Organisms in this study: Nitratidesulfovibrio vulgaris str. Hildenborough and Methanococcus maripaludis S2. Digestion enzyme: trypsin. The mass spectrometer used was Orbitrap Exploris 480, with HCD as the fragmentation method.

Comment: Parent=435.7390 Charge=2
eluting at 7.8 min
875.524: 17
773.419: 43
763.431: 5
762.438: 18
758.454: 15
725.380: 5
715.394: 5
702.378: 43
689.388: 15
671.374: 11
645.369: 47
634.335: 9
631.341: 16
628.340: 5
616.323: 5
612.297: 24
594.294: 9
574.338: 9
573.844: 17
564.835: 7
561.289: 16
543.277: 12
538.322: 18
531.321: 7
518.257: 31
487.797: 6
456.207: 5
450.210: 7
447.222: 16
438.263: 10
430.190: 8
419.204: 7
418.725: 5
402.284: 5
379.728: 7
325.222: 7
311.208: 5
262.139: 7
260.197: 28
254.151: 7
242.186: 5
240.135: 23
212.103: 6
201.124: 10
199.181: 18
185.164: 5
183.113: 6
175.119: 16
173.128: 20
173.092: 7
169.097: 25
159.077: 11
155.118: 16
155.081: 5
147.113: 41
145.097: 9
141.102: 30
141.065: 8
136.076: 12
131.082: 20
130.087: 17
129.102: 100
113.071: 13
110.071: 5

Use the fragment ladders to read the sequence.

Precursor record: m/z 435.7390 | charge 2+ | neutral mass 869.463 Da.

The y-ion series, read from the C-terminus, with a start of 19.018 (water plus a proton):
y1 147.113: +128.095 = K
y2 262.139: +115.026 = D
y4 447.222: +185.083 = possibly A + N, or G + Q (order not shown)
y5 518.257: +71.035 = A
y6 631.341: +113.084 = L/I
y7 702.378: +71.037 = A
y8 773.419: +71.041 = A
What remains between the final y ion and the whole peptide (MH+)? 97.05 = P

b series (read from the N-terminus; start 1.007, a proton):
b2 169.097: +168.090 = possibly A + P (order not shown)
b3 240.135: +71.038 = A

These steps get as far as PAALA{185.083}DK, leaving the gaps open. L stands for leucine or isoleucine, which have the same mass.

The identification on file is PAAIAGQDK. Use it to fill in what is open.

Gap 185.083 -> GQ (185.080)
Total: 869.461 Da calculated, 869.463 Da from the precursor.

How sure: 99%
Fragment assignments: 129.102: y1-H2O, 130.087: y1-NH3, 141.102: a2, 147.113: y1, 169.097: b2, 240.135: b3, 262.139: y2, 430.190: y4-NH3, 447.222: y4, 518.257: y5, 631.341: y6, 702.378: y7, 773.419: y8